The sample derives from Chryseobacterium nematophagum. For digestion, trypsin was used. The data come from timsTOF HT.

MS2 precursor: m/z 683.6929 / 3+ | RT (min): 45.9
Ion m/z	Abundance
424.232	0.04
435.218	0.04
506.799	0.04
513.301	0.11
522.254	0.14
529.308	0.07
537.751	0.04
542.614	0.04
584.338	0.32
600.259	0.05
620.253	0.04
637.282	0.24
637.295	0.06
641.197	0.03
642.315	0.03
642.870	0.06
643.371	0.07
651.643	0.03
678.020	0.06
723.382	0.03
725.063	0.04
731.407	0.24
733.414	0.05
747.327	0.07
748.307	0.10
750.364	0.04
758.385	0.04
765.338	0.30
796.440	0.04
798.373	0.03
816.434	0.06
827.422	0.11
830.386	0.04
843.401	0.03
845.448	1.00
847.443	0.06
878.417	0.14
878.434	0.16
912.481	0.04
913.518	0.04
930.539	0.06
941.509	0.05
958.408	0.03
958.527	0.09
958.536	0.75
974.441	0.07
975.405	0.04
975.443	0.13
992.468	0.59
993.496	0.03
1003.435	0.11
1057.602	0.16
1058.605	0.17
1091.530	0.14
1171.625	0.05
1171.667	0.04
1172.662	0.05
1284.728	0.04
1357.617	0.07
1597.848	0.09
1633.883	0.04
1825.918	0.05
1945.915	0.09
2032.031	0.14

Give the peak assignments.
435.218,y4
522.254,y5 +S
637.282,y6 +D
765.338,y7 +Q
878.417,y8 +I
992.468,y9 +N
1091.530,y10 +V
513.301,b5
584.338,b6 +A
731.407,b7 +F
845.448,b8 +N
958.536,b9 +I
1057.602,b10 +V
529.308,b10++
1284.728,b12 +NI
642.870,b12++
620.253,y6-NH3
747.327,y7-H2O
748.307,y7-NH3
974.441,y9-H2O
975.443,y9-NH3
537.751,y10-NH3++
941.509,b9-NH3
930.539,a9
678.020,precursor-NH3+++
643.371,b12++ iso1
1058.605,b10 iso1

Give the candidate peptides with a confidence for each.
KGDVLAFNIVNIQDSSSNK (99%)

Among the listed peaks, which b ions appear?
b5, b6, b7, b8, b9, b10 and b12.

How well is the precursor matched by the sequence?
Calculated m/z: 683.6919; error: +1.5 ppm.

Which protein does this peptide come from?
Uncharacterized protein (D1632_15940, A0A3M7LA08), residues 131 to 149.

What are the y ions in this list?
y4, y5, y6, y7, y8, y9 and y10.